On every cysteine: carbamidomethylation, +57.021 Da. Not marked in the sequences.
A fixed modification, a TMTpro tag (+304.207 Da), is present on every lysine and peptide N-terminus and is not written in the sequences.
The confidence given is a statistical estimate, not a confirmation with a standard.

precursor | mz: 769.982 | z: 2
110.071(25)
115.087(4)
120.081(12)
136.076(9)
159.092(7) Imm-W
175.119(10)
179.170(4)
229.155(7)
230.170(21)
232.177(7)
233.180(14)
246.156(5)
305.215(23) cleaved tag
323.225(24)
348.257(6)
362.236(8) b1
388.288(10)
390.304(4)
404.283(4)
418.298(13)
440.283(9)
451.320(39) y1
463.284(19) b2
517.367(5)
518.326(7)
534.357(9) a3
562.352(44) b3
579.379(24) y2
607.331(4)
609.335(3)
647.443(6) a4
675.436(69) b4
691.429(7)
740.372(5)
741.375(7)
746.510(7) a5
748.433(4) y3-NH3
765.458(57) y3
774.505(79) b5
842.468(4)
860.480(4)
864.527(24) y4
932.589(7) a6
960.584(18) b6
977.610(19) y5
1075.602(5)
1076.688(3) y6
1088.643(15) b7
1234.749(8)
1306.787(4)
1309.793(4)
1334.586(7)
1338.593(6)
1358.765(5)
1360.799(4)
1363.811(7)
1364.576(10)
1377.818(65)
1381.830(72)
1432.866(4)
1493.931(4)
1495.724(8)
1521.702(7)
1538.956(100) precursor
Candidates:
* GTVLVWQK [0.99]
Chemical formula: C60[13C]14H121N13[15N]4O17
Intensity explained: 56%
Cleavages seen: 7 of 7
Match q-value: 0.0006
Source protein: Probable tRNA(His) guanylyltransferase (Thg1l, Q5M965)
Organism: Rattus norvegicus

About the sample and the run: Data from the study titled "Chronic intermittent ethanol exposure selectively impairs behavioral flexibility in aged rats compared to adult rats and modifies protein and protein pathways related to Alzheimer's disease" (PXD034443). The sample originates from Rattus norvegicus. Protein digestion was performed with trypsin. Measured on Q Exactive HF.